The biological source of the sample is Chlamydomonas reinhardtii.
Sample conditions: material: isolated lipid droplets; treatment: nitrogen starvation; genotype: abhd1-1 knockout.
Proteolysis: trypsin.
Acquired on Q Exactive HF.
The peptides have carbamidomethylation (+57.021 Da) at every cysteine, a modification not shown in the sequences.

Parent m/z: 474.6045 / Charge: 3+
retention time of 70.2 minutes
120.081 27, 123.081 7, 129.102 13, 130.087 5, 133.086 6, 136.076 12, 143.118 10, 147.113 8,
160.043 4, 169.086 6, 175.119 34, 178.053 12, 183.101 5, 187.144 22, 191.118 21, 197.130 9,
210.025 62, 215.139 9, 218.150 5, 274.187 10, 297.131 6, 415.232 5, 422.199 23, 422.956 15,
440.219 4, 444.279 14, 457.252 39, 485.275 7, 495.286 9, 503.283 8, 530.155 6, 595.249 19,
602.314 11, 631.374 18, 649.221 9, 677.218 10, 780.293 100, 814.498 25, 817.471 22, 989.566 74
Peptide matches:
1. AFTITASVKDVAAK - good
Chemical formula: C64H108N16O20
Calculated mass: 1420.7926 Da
Error: -0.6 ppm
Taxon: Chlamydomonas reinhardtii
Precursor neutral mass: 1420.792 Da
Order taken from the database: A1-I4, T5-A6, S7-V8, D10-A12
Fragment matches:
120.081 27 <imm(F)>, 123.081 7 <n/a>, 129.102 13 <y1-H2O>, 130.087 5 <y1-NH3>, 133.086 6 <n/a>, 136.076 12 <n/a>, 143.118 10 <n/a>, 147.113 8 <y1>,
160.043 4 <n/a>, 169.086 6 <n/a>, 175.119 34 <n/a>, 178.053 12 <n/a>, 183.101 5 <n/a>, 187.144 22 <n/a>, 191.118 21 <a2>, 197.130 9 <n/a>,
210.025 62 <n/a>, 215.139 9 <n/a>, 218.150 5 <y2>, 274.187 10 <n/a>, 297.131 6 <n/a>, 415.232 5 <b4-H2O>, 422.199 23 <n/a>, 422.956 15 <n/a>,
440.219 4 <n/a>, 444.279 14 <n/a>, 457.252 39 <n/a>, 485.275 7 <y5-H2O>, 495.286 9 <y10²⁺>, 503.283 8 <y5>, 530.155 6 <n/a>, 595.249 19 <n/a>,
602.314 11 <n/a>, 631.374 18 <y6>, 649.221 9 <n/a>, 677.218 10 <n/a>, 780.293 100 <n/a>, 814.498 25 <n/a>, 817.471 22 <y8>, 989.566 74 <y10>